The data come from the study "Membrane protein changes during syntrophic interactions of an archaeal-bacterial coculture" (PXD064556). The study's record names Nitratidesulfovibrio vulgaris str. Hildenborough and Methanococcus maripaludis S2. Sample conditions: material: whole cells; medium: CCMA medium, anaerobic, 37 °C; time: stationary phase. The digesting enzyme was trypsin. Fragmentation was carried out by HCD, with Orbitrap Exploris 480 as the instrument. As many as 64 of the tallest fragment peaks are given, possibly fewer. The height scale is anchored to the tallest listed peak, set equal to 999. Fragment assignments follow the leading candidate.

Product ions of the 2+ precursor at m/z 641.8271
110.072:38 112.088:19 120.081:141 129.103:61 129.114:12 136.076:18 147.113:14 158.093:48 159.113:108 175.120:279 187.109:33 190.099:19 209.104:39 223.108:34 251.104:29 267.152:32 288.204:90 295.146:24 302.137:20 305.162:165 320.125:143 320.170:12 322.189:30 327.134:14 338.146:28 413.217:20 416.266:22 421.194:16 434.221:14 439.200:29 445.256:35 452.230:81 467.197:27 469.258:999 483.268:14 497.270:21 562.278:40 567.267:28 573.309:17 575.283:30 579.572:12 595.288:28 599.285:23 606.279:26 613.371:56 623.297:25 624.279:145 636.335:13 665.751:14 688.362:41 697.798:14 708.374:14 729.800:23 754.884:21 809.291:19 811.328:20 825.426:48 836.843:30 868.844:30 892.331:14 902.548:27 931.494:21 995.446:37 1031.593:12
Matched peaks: immonium H 110.07, immonium R-NH3 112.09, immonium R 129.11, y1-NH3 158.09, y1 175.12, y2 288.20, b4-H2O 327.13, y7++ 413.22, y5 575.28, b6 595.29, y6 688.36, b7 708.37, y7 825.43, b10 995.45
Proposed peptide: AGESLHLGDDIR
Confidence: highly likely
Runners-up: nothing close
Formula: C53H87N17O20
Monoisotopic mass: 1281.6313 Da
Precursor mass error: +6.5 ppm
Intensity explained: 20%
Protein match: Translational regulator CsrA (csrA, Q72EP8)
Protein positions: 8-19
Residues whose order the peaks leave open: A1-L5, G8-D10